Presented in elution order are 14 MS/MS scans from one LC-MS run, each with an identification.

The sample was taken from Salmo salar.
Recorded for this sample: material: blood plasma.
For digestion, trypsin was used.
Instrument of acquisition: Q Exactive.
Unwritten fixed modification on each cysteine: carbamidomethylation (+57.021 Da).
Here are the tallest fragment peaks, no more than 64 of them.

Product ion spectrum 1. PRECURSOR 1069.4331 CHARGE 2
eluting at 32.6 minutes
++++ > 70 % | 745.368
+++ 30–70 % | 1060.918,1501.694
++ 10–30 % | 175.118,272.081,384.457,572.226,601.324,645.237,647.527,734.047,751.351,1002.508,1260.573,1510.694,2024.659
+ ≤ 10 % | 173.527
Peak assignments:
y1 +R: 175.118
y6: 745.368
y8 +KE: 1002.508
y10 +EE: 1260.573
y13 +GPS: 1501.694
y13²⁺: 751.351
parent-NH3²⁺: 1060.918
Candidate: CGGSCDGPSEEKEPCVVDR
Confidence: 90%
Also possible: nothing close
Theoretical neutral mass: 2136.8511 Da; Share of listed intensity explained: 67%; Species: Salmo salar; Observed mass: 2136.852 Da

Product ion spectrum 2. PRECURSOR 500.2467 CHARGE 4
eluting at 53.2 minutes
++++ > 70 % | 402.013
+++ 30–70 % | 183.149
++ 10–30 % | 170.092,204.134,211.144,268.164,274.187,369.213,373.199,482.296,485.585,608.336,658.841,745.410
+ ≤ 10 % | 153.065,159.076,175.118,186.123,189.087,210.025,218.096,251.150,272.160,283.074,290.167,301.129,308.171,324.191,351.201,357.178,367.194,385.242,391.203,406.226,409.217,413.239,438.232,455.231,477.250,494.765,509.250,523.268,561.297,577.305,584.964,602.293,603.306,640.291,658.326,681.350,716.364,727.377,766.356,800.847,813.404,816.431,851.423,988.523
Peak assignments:
y2 +GK: 204.134
y3 +Y: 367.194
y4 +A: 438.232
y6 +GI: 608.336
y7 +H: 745.410
y7²⁺: 373.199
y8 +A: 816.431
y9²⁺ +H: 477.250
y11²⁺ +SL: 577.305
y12²⁺ +Y: 658.841
y13²⁺ +H: 727.377
y15³⁺ +DL: 561.297
y16³⁺ +A: 584.964
y2-H2O: 186.123
a2: 218.096
int HGI: 308.171
int SLHA: 409.217
Candidate: NMADLHYSLHAHGIAYGK
Confidence: 99%
Also possible: nothing close
Theoretical neutral mass: 1996.9578 Da; Share of listed intensity explained: 25%; Species: Salmo salar; Observed mass: 1996.958 Da

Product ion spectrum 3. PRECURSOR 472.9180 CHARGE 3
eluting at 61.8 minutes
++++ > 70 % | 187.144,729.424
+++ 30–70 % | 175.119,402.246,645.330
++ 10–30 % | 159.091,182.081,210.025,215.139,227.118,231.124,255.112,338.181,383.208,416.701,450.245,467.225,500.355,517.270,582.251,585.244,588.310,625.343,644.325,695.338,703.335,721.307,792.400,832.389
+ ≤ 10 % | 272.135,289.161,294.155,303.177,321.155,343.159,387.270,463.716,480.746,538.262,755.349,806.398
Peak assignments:
y1 +R: 175.119
y2 +N: 289.161
y3 +I: 402.246
y4 +D: 517.270
y5 +A: 588.310
y6 +G: 645.330
y7 +F: 792.400
b5: 625.343
y2-NH3: 272.135
int DIN: 343.159
int PVW: 383.208
imm. W: 159.091
Candidate: NKPVWFGADINR
Confidence: 99%
Also possible: nothing close
Theoretical neutral mass: 1415.7310 Da; Share of listed intensity explained: 30%; Species: Salmo salar; Observed mass: 1415.732 Da

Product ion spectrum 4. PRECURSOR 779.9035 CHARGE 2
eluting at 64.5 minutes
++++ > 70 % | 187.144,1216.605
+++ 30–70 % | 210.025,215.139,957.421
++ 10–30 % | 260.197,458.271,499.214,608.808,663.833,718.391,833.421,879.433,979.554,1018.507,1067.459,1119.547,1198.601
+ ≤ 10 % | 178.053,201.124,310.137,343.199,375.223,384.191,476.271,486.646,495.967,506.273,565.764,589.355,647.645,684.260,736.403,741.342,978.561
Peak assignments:
y2 +LK: 260.197
y3 +D: 375.223
y4 +T: 476.271
y5 +L: 589.355
y6 +E: 718.391
y7 +D: 833.421
y9 +GQ: 1018.507
y10 +T: 1119.547
y11 +P: 1216.605
y11²⁺: 608.808
b2 +TL: 215.139
b3 +Q: 343.199
y11-H2O: 1198.601
y12-H2O²⁺: 663.833
a2: 187.144
int PTGQD: 499.214
Candidate: TLQPTGQDELTDLK
Confidence: 99%
Also possible: nothing close
Theoretical neutral mass: 1557.7886 Da; Share of listed intensity explained: 65%; Species: Salmo salar; Observed mass: 1557.792 Da

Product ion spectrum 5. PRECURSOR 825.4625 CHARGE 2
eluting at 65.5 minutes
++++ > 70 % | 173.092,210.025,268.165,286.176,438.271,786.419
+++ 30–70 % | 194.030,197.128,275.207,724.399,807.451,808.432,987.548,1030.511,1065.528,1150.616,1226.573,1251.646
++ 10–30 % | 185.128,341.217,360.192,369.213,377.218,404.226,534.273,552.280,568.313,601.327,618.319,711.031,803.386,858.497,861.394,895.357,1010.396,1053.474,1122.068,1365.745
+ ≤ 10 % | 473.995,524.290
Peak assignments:
y2 +KK: 275.207
y7: 858.497
y8 +E: 987.548
y9 +Y: 1150.616
y10 +T: 1251.646
b3 +ITA: 286.176
b2-H2O: 197.128
b3-H2O: 268.165
Candidate: ITALTYEVNELQKK
Confidence: 90%
Also possible: nothing close
Theoretical neutral mass: 1648.9036 Da; Share of listed intensity explained: 30%; Species: Salmo salar; Observed mass: 1648.910 Da

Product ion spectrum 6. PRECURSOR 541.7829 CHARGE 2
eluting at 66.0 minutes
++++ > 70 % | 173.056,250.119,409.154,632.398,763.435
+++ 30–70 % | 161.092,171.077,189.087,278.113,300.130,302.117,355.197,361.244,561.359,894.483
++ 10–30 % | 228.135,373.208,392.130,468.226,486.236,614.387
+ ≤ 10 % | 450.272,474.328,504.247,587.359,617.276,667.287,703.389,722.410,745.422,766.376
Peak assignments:
y3 +TIK: 361.244
y4 +L: 474.328
y5 +S: 561.359
y6 +A: 632.398
y7 +M: 763.435
y8 +M: 894.483
b2 +ST: 189.087
y6-H2O: 614.387
y7-H2O: 745.422
b2-H2O: 171.077
b3-H2O: 302.117
a2: 161.092
int ASLT: 373.208
Candidate: STMMASLTIK
Confidence: 99%
Also possible: nothing close
Theoretical neutral mass: 1081.5512 Da; Share of listed intensity explained: 50%; Observed mass: 1081.551 Da

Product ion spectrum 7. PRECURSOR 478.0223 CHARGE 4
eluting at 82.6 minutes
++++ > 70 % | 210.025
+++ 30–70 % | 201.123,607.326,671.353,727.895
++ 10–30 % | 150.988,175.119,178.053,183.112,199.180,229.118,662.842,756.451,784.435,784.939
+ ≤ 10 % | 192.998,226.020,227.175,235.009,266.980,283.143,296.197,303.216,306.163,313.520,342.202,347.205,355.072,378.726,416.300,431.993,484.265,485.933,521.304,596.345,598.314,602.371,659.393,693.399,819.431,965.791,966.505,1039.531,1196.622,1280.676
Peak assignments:
y1 +R: 175.119
y2 +K: 303.216
y3 +L: 416.300
y4 +W: 602.371
y5 +G: 659.393
y6 +P: 756.451
y6²⁺: 378.726
y8²⁺ +RE: 521.304
y10²⁺ +GD: 607.326
y11²⁺ +Q: 671.353
y12²⁺ +L: 727.895
y13²⁺ +L: 784.435
b2 +LD: 229.118
b3 +L: 342.202
y10-NH3: 1196.622
y10-H2O²⁺: 598.314
y11-NH3²⁺: 662.842
a2: 201.123
int LL-CO: 199.180
int LL: 227.175
y13²⁺ isotope: 784.939
Candidate: LDLLLQGDREPGWLKR
Confidence: 99%
Also possible: nothing close
Theoretical neutral mass: 1908.0581 Da; Share of listed intensity explained: 59%; Species: Salmo salar; Observed mass: 1908.060 Da

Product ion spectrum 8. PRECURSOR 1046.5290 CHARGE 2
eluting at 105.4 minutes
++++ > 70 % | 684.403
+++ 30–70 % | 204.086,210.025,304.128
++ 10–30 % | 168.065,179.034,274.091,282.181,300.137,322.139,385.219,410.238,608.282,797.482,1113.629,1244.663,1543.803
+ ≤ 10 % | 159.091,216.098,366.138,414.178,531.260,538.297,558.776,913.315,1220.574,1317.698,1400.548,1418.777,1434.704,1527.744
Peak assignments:
y6: 684.403
y7 +L: 797.482
y10 +SQT: 1113.629
y11 +M: 1244.663
y14 +PMA: 1543.803
b3 +GTY: 322.139
y3-H2O: 385.219
b3-H2O: 304.128
b5-H2O: 531.260
int SQ: 216.098
int LPA: 282.181
int PMA: 300.137
int PALQ: 410.238
int NPMA: 414.178
int PALQQ: 538.297
Candidate: GTYLNPMAMSQTLPALQQK
Confidence: 90%
Also possible: nothing close
Theoretical neutral mass: 2091.0493 Da; Share of listed intensity explained: 60%; Species: Salmo salar; Observed mass: 2091.043 Da

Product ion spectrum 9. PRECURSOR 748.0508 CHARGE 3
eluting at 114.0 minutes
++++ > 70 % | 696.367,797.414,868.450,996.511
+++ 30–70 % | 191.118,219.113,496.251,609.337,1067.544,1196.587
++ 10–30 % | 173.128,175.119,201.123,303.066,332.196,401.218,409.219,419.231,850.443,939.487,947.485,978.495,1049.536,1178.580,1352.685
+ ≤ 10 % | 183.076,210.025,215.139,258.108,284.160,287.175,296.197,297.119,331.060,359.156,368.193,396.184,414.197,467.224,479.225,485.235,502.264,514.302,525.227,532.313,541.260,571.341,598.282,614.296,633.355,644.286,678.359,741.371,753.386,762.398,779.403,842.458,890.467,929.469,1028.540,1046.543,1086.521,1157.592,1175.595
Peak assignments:
y1 +R: 175.119
y3 +FS: 409.219
y4 +S: 496.251
y5 +L: 609.337
y6 +S: 696.367
y7 +T: 797.414
y8 +A: 868.450
y9 +A: 939.487
y10 +G: 996.511
y11 +A: 1067.544
y12 +E: 1196.587
y14 +GV: 1352.685
b2 +AF: 219.113
b3 +L: 332.196
b4 +S: 419.231
b5 +L: 532.313
b6 +T: 633.355
b7 +E: 762.398
b8 +Q: 890.467
b9 +G: 947.485
b10 +V: 1046.543
b11 +E: 1175.595
y4-NH3: 479.225
y6-H2O: 678.359
y7-H2O: 779.403
y8-H2O: 850.443
y10-H2O: 978.495
y11-H2O: 1049.536
y12-H2O: 1178.580
b4-H2O: 401.218
b5-H2O: 514.302
b9-H2O: 929.469
b10-H2O: 1028.540
b11-H2O: 1157.592
a2: 191.118
int LS-CO: 173.128
int LS: 201.123
int LT: 215.139
int EQ: 258.108
int TEQ: 359.156
int EQGV: 414.197
Candidate: AFLSLTEQGVEAGAATSLSFSR
Confidence: 99%
Also possible: nothing close
Theoretical neutral mass: 2241.1277 Da; Share of listed intensity explained: 87%; Species: Salmo salar; Observed mass: 2241.131 Da

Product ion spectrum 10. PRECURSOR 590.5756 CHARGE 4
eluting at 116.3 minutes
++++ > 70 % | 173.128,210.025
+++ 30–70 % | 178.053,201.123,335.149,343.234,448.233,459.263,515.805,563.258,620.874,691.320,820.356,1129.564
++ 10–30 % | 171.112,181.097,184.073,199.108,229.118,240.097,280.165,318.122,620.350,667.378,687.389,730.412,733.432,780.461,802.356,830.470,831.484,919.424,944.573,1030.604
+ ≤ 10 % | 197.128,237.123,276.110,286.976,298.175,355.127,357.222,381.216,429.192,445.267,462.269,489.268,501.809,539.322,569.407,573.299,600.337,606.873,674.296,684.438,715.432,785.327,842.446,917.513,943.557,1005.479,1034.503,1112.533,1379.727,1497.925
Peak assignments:
y2 +CR: 335.149
y3 +I: 448.233
y4 +D: 563.258
y5 +Q: 691.320
y6 +E: 820.356
y7 +V: 919.424
y9 +PI: 1129.564
b2 +SL: 201.123
b3 +P: 298.175
y2-NH3: 318.122
y5-NH3: 674.296
y6-H2O: 802.356
y9-NH3: 1112.533
b3-H2O: 280.165
b4-H2O: 381.216
a2: 173.128
int PT-CO: 171.112
int PT-H2O: 181.097
int PT: 199.108
int VE: 229.118
int PTVLQ: 539.322
int PTVLQQ: 667.378
Candidate: SLPTVLQQIHLPIVEQDICR
Confidence: 99%
Also possible: nothing close
Theoretical neutral mass: 2358.2730 Da; Share of listed intensity explained: 49%; Species: Salmo salar; Observed mass: 2358.273 Da

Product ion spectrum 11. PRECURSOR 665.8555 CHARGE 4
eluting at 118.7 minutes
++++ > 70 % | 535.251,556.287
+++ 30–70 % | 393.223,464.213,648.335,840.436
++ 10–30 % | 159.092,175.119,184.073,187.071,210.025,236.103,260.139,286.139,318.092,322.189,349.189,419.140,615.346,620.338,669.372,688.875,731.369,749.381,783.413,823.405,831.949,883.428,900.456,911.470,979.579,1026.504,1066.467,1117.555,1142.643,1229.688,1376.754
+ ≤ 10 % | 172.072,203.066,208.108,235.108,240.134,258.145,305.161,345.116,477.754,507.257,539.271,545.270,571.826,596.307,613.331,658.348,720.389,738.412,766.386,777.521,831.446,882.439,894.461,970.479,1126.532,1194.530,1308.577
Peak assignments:
y6: 777.521
y8 +SD: 979.579
y9 +Y: 1142.643
y9²⁺: 571.826
y10 +S: 1229.688
y10²⁺: 615.346
y11 +F: 1376.754
y11²⁺: 688.875
y12²⁺ +V: 738.412
y14²⁺ +DA: 831.446
b4: 545.270
b5 +L: 658.348
b8 +ANG: 900.456
b8-H2O: 882.439
b8-NH3: 883.428
a2: 260.139
int VDA: 286.139
imm. W: 159.092
y14²⁺ isotope: 831.949
Candidate: TWKELANGVDAVFSYSDKIYIIK
Confidence: 90%
Also possible: nothing close
Theoretical neutral mass: 2659.3898 Da; Share of listed intensity explained: 24%; Species: Salmo salar; Observed mass: 2659.393 Da

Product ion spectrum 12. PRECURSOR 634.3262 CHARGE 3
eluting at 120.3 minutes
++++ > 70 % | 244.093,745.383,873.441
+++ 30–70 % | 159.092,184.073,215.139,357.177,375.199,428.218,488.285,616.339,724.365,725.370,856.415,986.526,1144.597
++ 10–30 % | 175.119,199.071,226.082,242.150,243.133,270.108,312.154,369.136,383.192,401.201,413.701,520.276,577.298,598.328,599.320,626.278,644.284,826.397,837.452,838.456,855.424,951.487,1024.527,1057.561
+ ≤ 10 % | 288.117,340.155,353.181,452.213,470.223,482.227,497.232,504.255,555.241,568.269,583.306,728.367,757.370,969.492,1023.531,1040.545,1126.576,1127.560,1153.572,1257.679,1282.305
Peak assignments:
y1 +R: 175.119
y3 +EA: 375.199
y4 +L: 488.285
y5 +Q: 616.339
y6 +E: 745.383
y7 +Q: 873.441
y8 +L: 986.526
y9 +A: 1057.561
y10 +S: 1144.597
y11 +I: 1257.679
b2 +NE: 244.093
b3 +I: 357.177
b4 +A: 428.218
b6 +SE: 644.284
b7 +I: 757.370
y5-H2O: 598.328
y5-NH3: 599.320
y7-H2O: 855.424
y7-NH3: 856.415
y8-NH3: 969.492
y9-NH3: 1040.545
y9-H2O²⁺: 520.276
y10-H2O: 1126.576
y10-NH3: 1127.560
b2-H2O: 226.082
b5-H2O: 497.232
b6-H2O: 626.278
b8-H2O: 826.397
int LQ: 242.150
int ASE-H2O: 270.108
int ASE: 288.117
int EIAS: 401.201
Candidate: NEIASEISALQEQLEAR
Confidence: 99%
Also possible: nothing close
Theoretical neutral mass: 1899.9538 Da; Share of listed intensity explained: 64%; Species: Salmo salar; Observed mass: 1899.957 Da
Apparently also in the isolation window: LEWLFGPFEK, charge 2, m/z 633.33; its peaks: b2 243.133, y5 577.298, y6 724.365, y7 837.452, y8 1023.531

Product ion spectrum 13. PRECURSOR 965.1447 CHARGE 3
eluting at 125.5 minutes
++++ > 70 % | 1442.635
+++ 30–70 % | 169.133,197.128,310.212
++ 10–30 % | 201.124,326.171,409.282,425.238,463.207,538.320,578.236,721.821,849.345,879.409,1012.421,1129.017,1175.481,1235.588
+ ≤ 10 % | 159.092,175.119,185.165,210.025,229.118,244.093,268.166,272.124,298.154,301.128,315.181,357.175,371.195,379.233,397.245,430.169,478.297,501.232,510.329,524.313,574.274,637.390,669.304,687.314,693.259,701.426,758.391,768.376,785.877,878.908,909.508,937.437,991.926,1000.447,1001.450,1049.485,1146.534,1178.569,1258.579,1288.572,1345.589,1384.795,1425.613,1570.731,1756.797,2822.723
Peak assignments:
y1 +R: 175.119
y3 +QC: 463.207
y4 +D: 578.236
y5 +D: 693.259
y7 +GV: 849.345
y8 +Y: 1012.421
y9 +Y: 1175.481
y10 +L: 1288.572
y11 +G: 1345.589
y12 +P: 1442.635
y12²⁺: 721.821
y13 +K: 1570.731
y13²⁺: 785.877
y14 +W: 1756.797
y14²⁺: 878.908
y16²⁺ +QD: 1000.447
y19²⁺ +GSL: 1129.017
y20²⁺ +V: 1178.569
b2 +DL: 229.118
b3 +P: 326.171
b4 +V: 425.238
b5 +L: 538.320
b6 +V: 637.390
y12-NH3: 1425.613
y16-NH3²⁺: 991.926
a2: 201.124
a4: 397.245
a5: 510.329
int PV-CO: 169.133
int PV: 197.128
int QD: 244.093
int PGL: 268.166
int GVD: 272.124
int LPV: 310.212
int WK: 315.181
int LQD: 357.175
int PVLV: 409.282
int QDW: 430.169
imm. W: 159.092
y14²⁺ isotope: 879.409
Candidate: DLPVLVGSLQDWKPGLYYGVDDQCR
Confidence: 99%
Also possible: nothing close
Theoretical neutral mass: 2892.4116 Da; Share of listed intensity explained: 84%; Species: Salmo salar; Observed mass: 2892.412 Da

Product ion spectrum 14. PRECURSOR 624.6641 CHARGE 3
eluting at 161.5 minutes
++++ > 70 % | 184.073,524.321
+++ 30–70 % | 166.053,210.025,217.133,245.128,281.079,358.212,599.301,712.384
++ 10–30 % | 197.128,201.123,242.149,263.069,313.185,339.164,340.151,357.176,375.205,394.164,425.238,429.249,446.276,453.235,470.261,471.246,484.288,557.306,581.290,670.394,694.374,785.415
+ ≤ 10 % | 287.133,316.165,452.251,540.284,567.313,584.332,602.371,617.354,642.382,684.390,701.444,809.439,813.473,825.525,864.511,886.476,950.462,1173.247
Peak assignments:
y1 +M[Oxidation]: 166.053
y2 +D: 281.079
y3 +L: 394.164
y8: 950.462
b2 +QI: 242.149
b3 +D: 357.176
b4 +I: 470.261
b5 +E: 599.301
b6 +I: 712.384
b7 +P: 809.439
y2-H2O: 263.069
b3-H2O: 339.164
b3-NH3: 340.151
b4-H2O: 452.251
b4-NH3: 453.235
b5-H2O: 581.290
b6-H2O: 694.374
a6: 684.390
int IAQ: 313.185
int IPF: 358.212
int PFIA: 429.249
int IDIE: 471.246
int PFIAQ: 557.306
int PFIAQL: 670.394
Candidate: QIDIEIPIPFIAQLDM[Oxidation]
Confidence: 99%
Also possible: nothing close
Theoretical neutral mass: 1870.9750 Da; Share of listed intensity explained: 51%; Species: Salmo salar; Observed mass: 1870.970 Da